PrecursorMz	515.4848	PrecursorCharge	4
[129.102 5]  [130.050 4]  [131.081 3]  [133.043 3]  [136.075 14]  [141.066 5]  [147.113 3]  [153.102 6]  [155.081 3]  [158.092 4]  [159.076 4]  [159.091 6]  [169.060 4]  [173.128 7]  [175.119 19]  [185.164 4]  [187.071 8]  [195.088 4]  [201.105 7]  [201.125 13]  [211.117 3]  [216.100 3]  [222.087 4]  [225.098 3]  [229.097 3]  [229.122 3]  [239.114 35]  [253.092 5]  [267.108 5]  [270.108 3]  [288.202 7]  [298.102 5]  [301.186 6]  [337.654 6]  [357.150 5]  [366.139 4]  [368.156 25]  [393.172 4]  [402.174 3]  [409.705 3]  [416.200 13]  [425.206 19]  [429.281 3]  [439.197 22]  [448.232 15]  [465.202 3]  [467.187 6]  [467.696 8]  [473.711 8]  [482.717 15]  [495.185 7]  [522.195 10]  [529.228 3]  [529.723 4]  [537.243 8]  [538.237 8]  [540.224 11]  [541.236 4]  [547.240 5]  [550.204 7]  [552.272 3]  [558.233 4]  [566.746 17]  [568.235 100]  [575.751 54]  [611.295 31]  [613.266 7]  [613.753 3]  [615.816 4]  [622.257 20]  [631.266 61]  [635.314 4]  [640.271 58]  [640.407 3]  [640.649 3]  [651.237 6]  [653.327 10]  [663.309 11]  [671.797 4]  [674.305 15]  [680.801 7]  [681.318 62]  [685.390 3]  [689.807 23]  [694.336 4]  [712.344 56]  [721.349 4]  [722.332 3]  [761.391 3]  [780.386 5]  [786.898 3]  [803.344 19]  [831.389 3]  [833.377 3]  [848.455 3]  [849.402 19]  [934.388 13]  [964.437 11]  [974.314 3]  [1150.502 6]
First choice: THEAEIVEGEN[Deamidated]HTYC[Carbamidomethyl]IR (0.99)
Formula: C86H131N25O32S | Mass error: -0.6 ppm | Intensity explained: 73% | Bonds covered: 15 of 16 | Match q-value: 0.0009 | Protein's organism: Homo sapiens | Stretches of unproven order: T1-H2
Interpreted peaks: imm(C(cam)) at 133.04 | imm(Y) at 136.08 | y(1)-17 at 158.09 | EG-28 internal at 159.08 | EG-18 internal at 169.06 | y(1) at 175.12 | EG internal at 187.07 | a(2) at 211.12 | N[Deamidated]H-28 internal at 225.10 | b(2) at 239.11 | N[Deamidated]H internal at 253.09 | HE internal at 267.11 | y(2) at 288.20 | b(3) at 368.16 | HTY internal at 402.17 | y(6)-18(2+) at 416.20 | y(6)(2+) at 425.21 | b(4) at 439.20 | y(3) at 448.23 | HEAE internal at 467.19 | y(7)-18(2+) at 473.71 | y(7)(2+) at 482.72 | y(8)-18(2+) at 538.24 | y(8)(2+) at 547.24 | y(9)-18(2+) at 566.75 | b(5) at 568.24 | y(9)(2+) at 575.75 | y(4) at 611.30 | y(10)-18(2+) at 631.27 | y(10)(2+) at 640.27 | a(6) at 653.33 | b(6)-18 at 663.31 | y(11)-18(2+) at 680.80 | b(6) at 681.32 | y(11)(2+) at 689.81 | y(5)-18 at 694.34 | y(5) at 712.34 | b(7) at 780.39 | y(6)-18 at 831.39 | y(6) at 849.40 | b(16)-17(2+) at 934.39 | y(7) at 964.44 | y(9) at 1150.50

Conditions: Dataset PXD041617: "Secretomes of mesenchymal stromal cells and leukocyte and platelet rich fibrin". Species of origin: Homo sapiens. Proteolysis: trypsin. Fragmentation was carried out by HCD, with LTQ Orbitrap Elite as the instrument.